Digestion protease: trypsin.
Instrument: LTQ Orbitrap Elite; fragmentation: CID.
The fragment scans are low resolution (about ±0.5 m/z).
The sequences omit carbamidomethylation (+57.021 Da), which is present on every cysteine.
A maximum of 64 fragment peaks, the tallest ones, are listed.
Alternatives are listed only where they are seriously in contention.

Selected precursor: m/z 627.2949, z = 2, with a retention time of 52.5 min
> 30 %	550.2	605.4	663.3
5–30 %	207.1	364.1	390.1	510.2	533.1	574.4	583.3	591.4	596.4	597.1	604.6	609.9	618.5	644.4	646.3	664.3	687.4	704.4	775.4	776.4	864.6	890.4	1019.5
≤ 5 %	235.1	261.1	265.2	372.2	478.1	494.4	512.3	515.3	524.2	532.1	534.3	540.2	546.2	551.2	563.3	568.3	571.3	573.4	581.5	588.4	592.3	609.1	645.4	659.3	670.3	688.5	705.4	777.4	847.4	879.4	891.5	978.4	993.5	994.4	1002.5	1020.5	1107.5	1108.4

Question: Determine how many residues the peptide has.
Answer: Its length is 10 residues.

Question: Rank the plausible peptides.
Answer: AYENLICENK, firm, 99%

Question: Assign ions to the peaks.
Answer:
y5	663.3
y4	550.2
b5	591.4
p-H2O(2+)	618.5
y8	1019.5
b6	704.4
y4-NH3	533.1
y7	890.4
b5-NH3	574.4
b6-NH3	687.4
y6	776.4
a2	207.1
y5 iso1	664.3
y3	390.1
b3	364.1
y8(2+)	510.2
y5-NH3	646.3
b2	235.1
y8 iso1	1020.5
y4 iso1	551.2
b9	1107.5
b5 iso1	592.3
y4-H2O	532.1
y7 iso1	891.5
y2	261.1
b7-NH3	847.4
b4	478.1
b6 iso1	705.4
b6-NH3 iso1	688.5
b9 iso1	1108.4
y3-H2O	372.2
y8-NH3	1002.5
b5-H2O	573.4
y4-NH3 iso1	534.3
y6 iso1	777.4
b8	993.5

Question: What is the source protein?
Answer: UDP-N-acetylglucosamine 2-epimerase (non-hydrolyzing) (HNR31_001324, A0A7W0BZX0), residues 157 to 166.

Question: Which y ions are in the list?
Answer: y2, y3, y4, y5, y6, y7 and y8.

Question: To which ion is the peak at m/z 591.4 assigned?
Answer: It is b5 at m/z 591.4: the first 5 residues (AYENL), charge 1+.

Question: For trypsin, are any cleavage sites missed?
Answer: Zero.